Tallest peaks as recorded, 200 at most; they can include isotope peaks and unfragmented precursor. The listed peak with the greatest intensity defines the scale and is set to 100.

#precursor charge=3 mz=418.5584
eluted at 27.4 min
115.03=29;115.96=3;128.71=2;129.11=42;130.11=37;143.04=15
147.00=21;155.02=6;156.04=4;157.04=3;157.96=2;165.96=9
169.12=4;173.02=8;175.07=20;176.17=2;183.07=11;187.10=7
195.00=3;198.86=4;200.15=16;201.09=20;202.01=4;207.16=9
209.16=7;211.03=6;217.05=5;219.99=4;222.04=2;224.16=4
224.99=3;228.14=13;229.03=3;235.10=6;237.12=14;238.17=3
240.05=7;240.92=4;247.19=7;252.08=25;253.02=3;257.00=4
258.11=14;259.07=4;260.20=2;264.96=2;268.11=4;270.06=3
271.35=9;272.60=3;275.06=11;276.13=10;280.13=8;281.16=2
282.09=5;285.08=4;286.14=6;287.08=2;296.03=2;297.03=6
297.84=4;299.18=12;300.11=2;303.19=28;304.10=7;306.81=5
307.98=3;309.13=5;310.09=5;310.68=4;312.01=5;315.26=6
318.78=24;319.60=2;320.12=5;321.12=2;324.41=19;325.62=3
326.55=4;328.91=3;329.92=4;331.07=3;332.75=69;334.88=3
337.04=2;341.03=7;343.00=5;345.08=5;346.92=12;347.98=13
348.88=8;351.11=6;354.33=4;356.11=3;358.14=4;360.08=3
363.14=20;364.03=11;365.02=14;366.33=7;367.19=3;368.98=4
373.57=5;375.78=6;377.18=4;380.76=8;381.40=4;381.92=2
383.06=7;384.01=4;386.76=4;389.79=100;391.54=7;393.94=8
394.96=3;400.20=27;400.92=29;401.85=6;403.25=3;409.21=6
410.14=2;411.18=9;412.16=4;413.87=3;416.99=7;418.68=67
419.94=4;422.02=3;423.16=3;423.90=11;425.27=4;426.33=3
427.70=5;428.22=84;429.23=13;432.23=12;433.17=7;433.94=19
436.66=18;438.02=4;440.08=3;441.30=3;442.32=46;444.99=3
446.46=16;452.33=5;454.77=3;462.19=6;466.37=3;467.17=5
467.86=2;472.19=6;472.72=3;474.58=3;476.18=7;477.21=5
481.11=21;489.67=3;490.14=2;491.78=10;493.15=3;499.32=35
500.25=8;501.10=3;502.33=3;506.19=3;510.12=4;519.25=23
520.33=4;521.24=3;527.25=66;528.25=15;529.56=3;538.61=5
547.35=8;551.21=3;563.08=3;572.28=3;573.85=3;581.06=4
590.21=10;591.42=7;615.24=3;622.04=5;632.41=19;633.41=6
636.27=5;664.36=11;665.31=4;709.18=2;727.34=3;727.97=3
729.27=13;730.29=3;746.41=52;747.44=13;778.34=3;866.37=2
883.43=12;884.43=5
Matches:
#1 RAAEVHNLSEK (99%)
Chemical formula: C52H88N18O18 | Calculated mass: 1252.6524 Da | Mass error: +0.8 ppm | Intensity explained: 29% | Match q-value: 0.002 | Termini: one end was not made by the enzyme | Residues whose order the peaks leave open: R1-A2, S9-E10
Assigned peaks:
147.00: y1+
363.14: y3+
590.21: y5+
727.34: y6+
228.14: b2+
299.18: b3+
428.22: b4+
527.25: b5+
664.36: b6+
332.75: b6++
778.34: b7+
389.79: b7++
446.46: b8++
258.11: y2-H2O+
411.18: b4-NH3+
380.76: b7-H2O++
200.15: a2+
129.11: a1+ or y1-H2O+
429.23: b4+ 13C
528.25: b5+ 13C
665.31: b6+ 13C

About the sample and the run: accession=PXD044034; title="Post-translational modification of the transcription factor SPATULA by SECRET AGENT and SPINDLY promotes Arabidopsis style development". In terms of species, the sample is from Arabidopsis thaliana. Experimental condition: material: inflorescence. Protease: trypsin. The fragmentation method was HCD, and the measurements were made on Orbitrap Fusion. Fragment m/z values are accurate only to about 0.5.